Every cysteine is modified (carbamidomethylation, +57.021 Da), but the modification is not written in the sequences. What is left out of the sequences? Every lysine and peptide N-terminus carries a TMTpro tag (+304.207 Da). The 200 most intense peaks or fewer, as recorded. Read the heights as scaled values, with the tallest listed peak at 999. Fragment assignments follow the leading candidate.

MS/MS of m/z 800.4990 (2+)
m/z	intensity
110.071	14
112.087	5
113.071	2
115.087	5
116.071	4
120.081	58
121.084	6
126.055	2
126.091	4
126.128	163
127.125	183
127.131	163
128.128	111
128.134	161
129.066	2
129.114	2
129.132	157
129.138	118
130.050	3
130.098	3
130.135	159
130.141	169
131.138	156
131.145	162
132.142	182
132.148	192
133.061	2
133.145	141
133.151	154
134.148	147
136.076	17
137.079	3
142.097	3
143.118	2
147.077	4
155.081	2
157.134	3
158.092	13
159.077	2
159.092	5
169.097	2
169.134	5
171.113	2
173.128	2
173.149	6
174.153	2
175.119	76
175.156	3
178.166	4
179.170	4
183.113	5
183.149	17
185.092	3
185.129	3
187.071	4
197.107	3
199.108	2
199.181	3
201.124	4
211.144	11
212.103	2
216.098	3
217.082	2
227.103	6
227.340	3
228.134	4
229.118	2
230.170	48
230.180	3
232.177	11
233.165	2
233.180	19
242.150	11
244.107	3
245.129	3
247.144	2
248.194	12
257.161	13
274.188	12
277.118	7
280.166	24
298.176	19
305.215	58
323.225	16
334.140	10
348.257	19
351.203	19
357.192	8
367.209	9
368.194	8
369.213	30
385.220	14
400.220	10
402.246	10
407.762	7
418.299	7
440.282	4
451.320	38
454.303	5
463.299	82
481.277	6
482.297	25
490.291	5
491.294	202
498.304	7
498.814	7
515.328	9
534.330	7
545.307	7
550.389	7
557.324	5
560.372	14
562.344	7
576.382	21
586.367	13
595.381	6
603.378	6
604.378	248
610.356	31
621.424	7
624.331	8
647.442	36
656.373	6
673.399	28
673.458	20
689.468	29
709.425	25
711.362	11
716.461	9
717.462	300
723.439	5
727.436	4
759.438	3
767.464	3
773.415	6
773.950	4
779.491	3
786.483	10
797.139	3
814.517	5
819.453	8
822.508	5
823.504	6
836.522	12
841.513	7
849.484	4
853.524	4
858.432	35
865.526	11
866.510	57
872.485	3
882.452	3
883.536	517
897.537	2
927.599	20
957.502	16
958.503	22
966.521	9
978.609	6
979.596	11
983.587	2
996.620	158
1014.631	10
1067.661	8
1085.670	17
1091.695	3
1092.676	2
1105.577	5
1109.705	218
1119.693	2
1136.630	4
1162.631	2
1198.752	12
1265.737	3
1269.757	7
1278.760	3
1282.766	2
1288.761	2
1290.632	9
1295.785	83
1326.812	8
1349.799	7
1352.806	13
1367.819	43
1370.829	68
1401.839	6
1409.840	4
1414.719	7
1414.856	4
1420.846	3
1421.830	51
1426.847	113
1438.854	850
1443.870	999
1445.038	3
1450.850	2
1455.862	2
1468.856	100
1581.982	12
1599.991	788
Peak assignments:
y1: 175.119
y2: 274.188
y3: 402.246
y4: 515.328
y5: 586.367
y6: 673.399
y7: 786.483
y8: 883.536
y9: 996.620
y9^2: 498.814
y10: 1109.705
b1: 491.294
b2: 604.378
b3: 717.462
b4: 814.517
b5: 927.599
b6: 1014.631
b7: 1085.670
b8: 1198.752
b9: 1326.812
y1-17: 158.092
y2-17: 257.161
y3-17: 385.220
y4-17: 498.304
y6-17: 656.373
y8-18: 865.526
y8-17: 866.510
y9-18: 978.609
y9-17: 979.596
y10-18: 1091.695
y10-17: 1092.676
b7-18: 1067.661
a1: 463.299
a2: 576.382
a3: 689.468
precursor: 1599.991
internal-PIS-18: 280.166
internal-PIS: 298.176
internal-PISA: 369.213
internal-SALQ: 400.220
internal-PISAL: 482.297
internal-PISALQ: 610.356
immonium R-17: 112.087
immonium R: 129.114
immonium W: 159.092
intact tag: 305.215
reporter: 126.128
reporter: 127.125
reporter: 127.131
reporter: 128.128
reporter: 128.134
reporter: 129.132
reporter: 129.138
reporter: 130.135
reporter: 130.141
reporter: 131.138
reporter: 131.145
reporter: 132.142
reporter: 132.148
reporter: 133.145
reporter: 133.151
reporter: 134.148
Rank 1: WLIPISALQVR
Confidence: 0.99
Mods: only the fixed ones; Precursor error: +0.1 ppm; Intensity explained: 63%; Bonds covered: 10 of 10; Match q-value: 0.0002; Protein match: TIAM Rac1 associated GEF 2 (Tiam2, D3ZMS5); Protein positions: 1412-1422; Species: Rattus norvegicus; Measured neutral mass: 1598.983 Da; Residues the ladder does not order: none

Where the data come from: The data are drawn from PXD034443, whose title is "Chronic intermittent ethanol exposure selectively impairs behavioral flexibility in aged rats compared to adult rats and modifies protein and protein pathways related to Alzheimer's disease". The sample derives from Rattus norvegicus. Proteins were subjected to digestion with trypsin. The peptides were measured on Q Exactive HF.